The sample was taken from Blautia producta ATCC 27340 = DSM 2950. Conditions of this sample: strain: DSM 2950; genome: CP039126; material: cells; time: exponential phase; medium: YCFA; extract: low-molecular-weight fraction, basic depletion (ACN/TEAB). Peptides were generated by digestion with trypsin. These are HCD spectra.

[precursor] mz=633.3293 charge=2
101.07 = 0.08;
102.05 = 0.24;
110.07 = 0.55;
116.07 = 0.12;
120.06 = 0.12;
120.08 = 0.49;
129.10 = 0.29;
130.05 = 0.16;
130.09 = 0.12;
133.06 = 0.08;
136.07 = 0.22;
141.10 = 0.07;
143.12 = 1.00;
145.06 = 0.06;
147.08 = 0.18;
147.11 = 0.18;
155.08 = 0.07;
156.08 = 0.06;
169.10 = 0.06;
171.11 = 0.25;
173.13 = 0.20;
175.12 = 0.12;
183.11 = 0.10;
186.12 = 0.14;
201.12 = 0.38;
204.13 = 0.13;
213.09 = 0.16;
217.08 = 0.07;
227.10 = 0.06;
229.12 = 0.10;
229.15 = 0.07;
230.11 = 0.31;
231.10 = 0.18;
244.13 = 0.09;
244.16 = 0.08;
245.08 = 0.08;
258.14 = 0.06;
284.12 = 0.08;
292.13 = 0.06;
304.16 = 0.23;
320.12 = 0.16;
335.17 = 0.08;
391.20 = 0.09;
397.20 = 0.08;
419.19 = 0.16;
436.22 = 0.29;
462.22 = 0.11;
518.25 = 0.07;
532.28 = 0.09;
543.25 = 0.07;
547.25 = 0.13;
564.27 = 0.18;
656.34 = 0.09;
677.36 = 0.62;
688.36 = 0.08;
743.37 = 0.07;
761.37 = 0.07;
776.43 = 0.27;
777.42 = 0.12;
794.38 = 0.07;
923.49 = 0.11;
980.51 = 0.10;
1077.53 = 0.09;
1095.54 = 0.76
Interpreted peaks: y1 +K = 147.11 | y2 +G = 204.13 | y3 +M = 335.17 | y4 +T = 436.22 | y5 +Q = 564.27 | y6 +L = 677.36 | y7 +V = 776.43 | y8 +F = 923.49 | y9 +G = 980.51 | y10 +N[Deamidated] = 1095.54 | b2 +AV = 171.11 | y1-18 = 129.10 | y1-17 = 130.09 | y2-18 = 186.12 | y4-17 = 419.19 | y5-17 = 547.25 | y10-18 = 1077.53 | a2 = 143.12 | a3 = 258.14 | internal-QT = 230.11 | internal-N[Deamidated]GF = 320.12 | immonium Q = 101.07 | immonium F = 120.08
Possible peptides:
1. AVN[Deamidated]GFVLQTMGK 99%
Modifications: deamidation on N3 | Formula: C56H92N14O17S | Theoretical neutral mass: 1264.6486 Da | Mass error: -3.6 ppm | Share of listed intensity explained: 54% | Cleavages seen: 10 of 11 | Protein: Spermidine/putrescine ABC transporter substrate-binding protein (GXM18_28525, A0ABX6JG16) | Residues: 174-185 | Residues whose order the peaks leave open: A1-V2